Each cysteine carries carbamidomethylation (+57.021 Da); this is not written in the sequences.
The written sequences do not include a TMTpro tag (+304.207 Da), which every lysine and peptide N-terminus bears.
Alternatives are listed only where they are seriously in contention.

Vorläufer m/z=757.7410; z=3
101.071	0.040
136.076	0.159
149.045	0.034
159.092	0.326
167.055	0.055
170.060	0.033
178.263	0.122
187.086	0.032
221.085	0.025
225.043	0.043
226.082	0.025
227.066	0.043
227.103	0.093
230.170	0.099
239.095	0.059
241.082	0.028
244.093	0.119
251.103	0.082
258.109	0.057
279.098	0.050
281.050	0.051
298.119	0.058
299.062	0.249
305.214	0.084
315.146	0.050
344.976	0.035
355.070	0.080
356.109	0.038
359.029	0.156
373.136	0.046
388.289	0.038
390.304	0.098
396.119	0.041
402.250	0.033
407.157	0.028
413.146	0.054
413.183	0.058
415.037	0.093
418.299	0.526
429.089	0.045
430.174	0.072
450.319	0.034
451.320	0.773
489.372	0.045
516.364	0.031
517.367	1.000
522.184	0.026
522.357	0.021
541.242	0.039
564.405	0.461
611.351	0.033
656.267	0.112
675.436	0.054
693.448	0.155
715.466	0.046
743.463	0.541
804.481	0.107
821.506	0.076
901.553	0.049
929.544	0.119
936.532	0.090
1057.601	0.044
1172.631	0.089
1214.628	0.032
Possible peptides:
1. IVPEWQDYDQEIK	90%
Calculated mass: 2270.2080 Da | Share of listed intensity explained: 78% | Bonds covered: 11 of 12 | Protein match: UDP-glucose:glycoprotein glucosyltransferase 1 (Uggt1, Q6P5E4) | Residues: 1509-1521 | Species: Mus musculus | Residues the ladder does not order: P3-E4
What each peak is:
* 101.071 = immonium Q
* 136.076 = immonium Y
* 159.092 = immonium W
* 227.103 = internal PE
* 244.093 = internal QD
* 251.103 = internal DY-CO
* 258.109 = internal QE
* 279.098 = internal DY
* 305.214 = tag ion
* 315.146 = internal WQ
* 373.136 = internal DQE
* 390.304 = a1
* 402.250 = y4-H2O++
* 407.157 = internal QDY
* 413.183 = internal PEW
* 418.299 = b1
* 430.174 = internal WQD
* 451.320 = y1
* 489.372 = a2
* 517.367 = b2
* 522.184 = internal QDYD
* 541.242 = internal PEWQ
* 564.405 = y2
* 656.267 = internal PEWQD
* 675.436 = y3-H2O
* 693.448 = y3
* 715.466 = a4
* 743.463 = b4
* 804.481 = y4-NH3
* 821.506 = y4
* 901.553 = a5
* 929.544 = b5
* 936.532 = y5
* 1057.601 = b6
* 1172.631 = b7
* 1214.628 = y7

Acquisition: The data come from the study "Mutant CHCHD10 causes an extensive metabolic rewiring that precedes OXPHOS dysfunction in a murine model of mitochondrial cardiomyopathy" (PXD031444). Origin (species): Mus musculus. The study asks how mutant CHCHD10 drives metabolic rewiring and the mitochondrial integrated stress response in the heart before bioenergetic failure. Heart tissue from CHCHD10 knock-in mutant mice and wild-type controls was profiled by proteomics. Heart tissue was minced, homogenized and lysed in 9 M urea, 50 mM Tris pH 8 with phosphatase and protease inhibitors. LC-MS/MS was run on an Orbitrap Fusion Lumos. Sample details: material: heart. Digestion: trypsin. Peptides were fragmented with HCD and the spectra were recorded on Orbitrap Fusion Lumos.